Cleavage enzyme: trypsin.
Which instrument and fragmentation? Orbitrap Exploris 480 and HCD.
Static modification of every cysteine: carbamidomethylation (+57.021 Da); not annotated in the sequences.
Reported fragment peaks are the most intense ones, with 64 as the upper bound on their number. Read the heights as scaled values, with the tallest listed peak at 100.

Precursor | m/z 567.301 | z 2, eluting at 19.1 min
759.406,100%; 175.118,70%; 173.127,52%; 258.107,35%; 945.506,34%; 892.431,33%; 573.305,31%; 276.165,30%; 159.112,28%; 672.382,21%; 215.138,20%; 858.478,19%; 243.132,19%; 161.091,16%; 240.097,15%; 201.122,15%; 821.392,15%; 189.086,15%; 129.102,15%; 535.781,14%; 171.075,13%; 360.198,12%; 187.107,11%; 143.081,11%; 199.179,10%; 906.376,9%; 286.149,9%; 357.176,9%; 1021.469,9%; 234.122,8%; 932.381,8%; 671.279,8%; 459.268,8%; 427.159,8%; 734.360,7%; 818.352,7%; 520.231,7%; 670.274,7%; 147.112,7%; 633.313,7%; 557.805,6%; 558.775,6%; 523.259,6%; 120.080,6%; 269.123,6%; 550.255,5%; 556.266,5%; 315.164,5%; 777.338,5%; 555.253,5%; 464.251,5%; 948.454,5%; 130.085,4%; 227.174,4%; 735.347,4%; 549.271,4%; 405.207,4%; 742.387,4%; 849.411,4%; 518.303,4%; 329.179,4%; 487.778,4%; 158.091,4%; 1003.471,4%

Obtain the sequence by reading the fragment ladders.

Since the precursor at m/z 567.301 has charge 2+, its neutral mass is 1132.587 Da.

y ions: C-terminus first, starting mass water plus a proton (19.018):
y1 175.118: +156.100 = R
y3 360.198: +185.080 = a mass that would fit A + N, or G + Q
y4 459.268: +99.070 = V
y5 573.305: +114.037 = N
y6 672.382: +99.077 = V
y7 759.406: +87.024 = S
y8 858.478: +99.072 = V
y9 945.506: +87.028 = S
What is left from the last y ion to MH+: 188.09 = a mass that would fit S + T

These singly charged ions give only part of the sequence: <188.09>SVSVNV<185.080>R.

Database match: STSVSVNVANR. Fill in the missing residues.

Gap 188.09 -> ST (188.080)
Gap 185.080 -> AN (185.080)
Whole peptide: calculated 1132.584 Da, measured 1132.587.

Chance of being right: 99%
Identified fragments: y1 175.118 | y3 360.198 | y4 459.268 | y5 573.305 | y6 672.382 | y7 759.406 | y8 858.478 | y9 945.506 | b2 189.086 | y1-NH3 158.091 | y7-NH3 742.387 | y9-H2O^2 464.251 | b2-H2O 171.075 | b3-H2O 258.107 | b4-H2O 357.176 | a2 161.091 | precursor-NH3^2 558.775 | SV-CO internal 159.112 | SV internal 187.107